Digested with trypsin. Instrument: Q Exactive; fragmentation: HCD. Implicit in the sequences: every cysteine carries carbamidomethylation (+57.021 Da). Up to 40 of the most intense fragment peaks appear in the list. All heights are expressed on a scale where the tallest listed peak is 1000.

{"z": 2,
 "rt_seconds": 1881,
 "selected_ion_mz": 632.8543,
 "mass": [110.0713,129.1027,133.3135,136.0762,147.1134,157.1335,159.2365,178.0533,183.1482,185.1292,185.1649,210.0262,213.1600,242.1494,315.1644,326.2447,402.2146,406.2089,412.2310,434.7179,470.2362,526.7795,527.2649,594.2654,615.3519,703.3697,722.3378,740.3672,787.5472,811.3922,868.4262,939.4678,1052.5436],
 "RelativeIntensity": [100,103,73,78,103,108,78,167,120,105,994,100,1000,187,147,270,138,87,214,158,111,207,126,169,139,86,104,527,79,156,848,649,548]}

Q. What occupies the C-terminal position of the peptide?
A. Lysine, written K.

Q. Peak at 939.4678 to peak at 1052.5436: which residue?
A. A gap of 113.0758 fits leucine or isoleucine (L/I), residue mass 113.0841.

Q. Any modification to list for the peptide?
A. No, nothing to report.

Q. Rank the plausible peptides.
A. IVLAGAGGVDHQK
Estimated confidence: 99%
Not ruled out: none found

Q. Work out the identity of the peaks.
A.
110.0713 → imm(H)
129.1027 → y1-H2O
147.1134 → y1
157.1335 → internal-LA-CO
185.1292 → internal-LA
185.1649 → a2
213.1600 → b2
242.1494 → internal-LAG
326.2447 → b3
406.2089 → y8++
412.2310 → y3
434.7179 → y9++
470.2362 → y10++
526.7795 → y11++
527.2649 → y4
740.3672 → y7
868.4262 → y9
939.4678 → y10
1052.5436 → y11